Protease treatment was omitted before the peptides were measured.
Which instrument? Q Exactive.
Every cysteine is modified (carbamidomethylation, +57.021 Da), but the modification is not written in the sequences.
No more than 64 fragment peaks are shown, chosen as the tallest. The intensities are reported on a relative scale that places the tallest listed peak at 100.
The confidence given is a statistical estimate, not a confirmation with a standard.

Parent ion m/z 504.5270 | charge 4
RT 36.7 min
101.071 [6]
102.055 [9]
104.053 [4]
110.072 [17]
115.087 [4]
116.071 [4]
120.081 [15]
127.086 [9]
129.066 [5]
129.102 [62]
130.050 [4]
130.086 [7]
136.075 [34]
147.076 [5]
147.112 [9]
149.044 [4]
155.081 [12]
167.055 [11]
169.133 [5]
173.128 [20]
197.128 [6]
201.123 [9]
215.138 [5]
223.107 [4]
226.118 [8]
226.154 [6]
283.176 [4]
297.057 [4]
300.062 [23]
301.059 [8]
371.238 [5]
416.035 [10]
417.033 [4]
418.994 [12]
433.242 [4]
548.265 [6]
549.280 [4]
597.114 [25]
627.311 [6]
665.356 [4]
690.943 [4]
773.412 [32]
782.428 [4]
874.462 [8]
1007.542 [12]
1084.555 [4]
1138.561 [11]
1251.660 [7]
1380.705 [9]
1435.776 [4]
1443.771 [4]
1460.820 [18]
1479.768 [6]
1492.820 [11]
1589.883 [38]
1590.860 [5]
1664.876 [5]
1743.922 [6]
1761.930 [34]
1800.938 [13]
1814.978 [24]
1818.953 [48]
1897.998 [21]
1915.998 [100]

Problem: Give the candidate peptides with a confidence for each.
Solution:
#1 VPGPGKVEITYTPKDGTQK: confident

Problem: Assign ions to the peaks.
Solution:
101.071  imm Q
102.055  imm E
127.086  int. PG-CO
129.102  y(1)-H2O
130.086  y(1)-NH3
136.075  imm Y
147.112  y(1)
155.081  int. PG
169.133  a(2)
197.128  b(2)
215.138  int. IT
226.154  a(3)
283.176  int. PGK
433.242  y(4)
548.265  y(5)
627.311  int. PKDGTQ
773.412  y(7)
874.462  y(8)
1138.561  y(10)
1251.660  y(11)
1380.705  y(12)
1479.768  y(13)
1664.876  y(15)
1743.922  y(16)-H2O
1761.930  y(16)
1800.938  y(17)-H2O
1818.953  y(17)
1897.998  y(18)-H2O
1915.998  y(18)

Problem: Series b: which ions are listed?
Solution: b2.

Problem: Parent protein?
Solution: Isocitrate dehydrogenase [NADP] cytoplasmic (Idh1, O88844), residues 146 to 164.

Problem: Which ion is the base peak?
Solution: Peak m/z 1915.998 -> y(18): the last 18 residues (PGPGKVEITYTPKDGTQK), charge 1+.

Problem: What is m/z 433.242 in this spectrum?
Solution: The peak at m/z 433.242 is y(4): the last 4 residues (GTQK), charge 1+.